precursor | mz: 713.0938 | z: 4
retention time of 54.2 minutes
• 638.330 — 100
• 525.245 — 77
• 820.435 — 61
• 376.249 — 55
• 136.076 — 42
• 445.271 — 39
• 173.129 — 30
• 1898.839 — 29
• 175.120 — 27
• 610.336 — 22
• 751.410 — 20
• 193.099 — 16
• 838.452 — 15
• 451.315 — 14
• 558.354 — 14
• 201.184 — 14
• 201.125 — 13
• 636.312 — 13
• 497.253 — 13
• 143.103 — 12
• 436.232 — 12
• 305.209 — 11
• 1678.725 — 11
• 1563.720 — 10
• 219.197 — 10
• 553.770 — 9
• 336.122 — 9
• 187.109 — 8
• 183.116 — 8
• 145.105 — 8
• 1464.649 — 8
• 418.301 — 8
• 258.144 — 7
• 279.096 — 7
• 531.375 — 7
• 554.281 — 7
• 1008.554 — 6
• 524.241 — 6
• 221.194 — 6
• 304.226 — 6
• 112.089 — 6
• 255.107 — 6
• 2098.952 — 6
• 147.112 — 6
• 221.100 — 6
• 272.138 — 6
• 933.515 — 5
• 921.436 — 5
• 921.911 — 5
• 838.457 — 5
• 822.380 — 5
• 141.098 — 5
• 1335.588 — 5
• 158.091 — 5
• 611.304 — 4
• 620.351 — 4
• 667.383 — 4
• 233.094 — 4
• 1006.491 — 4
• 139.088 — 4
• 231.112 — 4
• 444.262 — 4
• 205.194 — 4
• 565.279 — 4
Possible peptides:
* (+304.21)-AC(+45.99)LISLGYDVENDRQGEAEFNR - 99%
Elemental formula: C113[13C]7H189N34[15N]O41S2; Theoretical neutral mass: 2848.3427 Da; Explained intensity: 70%; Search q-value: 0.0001; From protein: Alpha-actinin-4 (ACTN4, O43707); Protein's organism: Homo sapiens; Order taken from the database: N12-D13, R14-Q15, G16-E17, F20-N21
Peaks accounted for: 112.089 imm. R-NH3 | 136.076 imm. Y | 158.091 y1-NH3+ | 173.129 internal IS-CO | 175.120 y1+ | 201.125 internal IS | 258.144 internal SLG | 272.138 y2-NH3+ | 279.096 internal YD | 336.122 internal GYD | 376.249 b1+ | 436.232 y3+ | 497.253 a2+ | 525.245 b2+ | 553.770 y9++ | 565.279 y4+ | 610.336 a3+ | 636.312 y5+ | 638.330 b3+ | 751.410 b4+ | 820.435 b5-H2O+ | 822.380 y7+ | 838.452 b5+ | 933.515 b6-H2O+ | 1008.554 b7+ | 1335.588 y11+ | 1464.649 y12+ | 1563.720 y13+ | 1678.725 y14+ | 1898.839 y16+ | 2098.952 y18+

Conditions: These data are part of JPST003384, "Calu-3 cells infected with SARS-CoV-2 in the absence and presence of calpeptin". The sample under study is from Homo sapiens. Experimental condition: strain: Calu-3; material: cells. The proteins had been digested by trypsin. The spectra were recorded on TripleTOF 5600.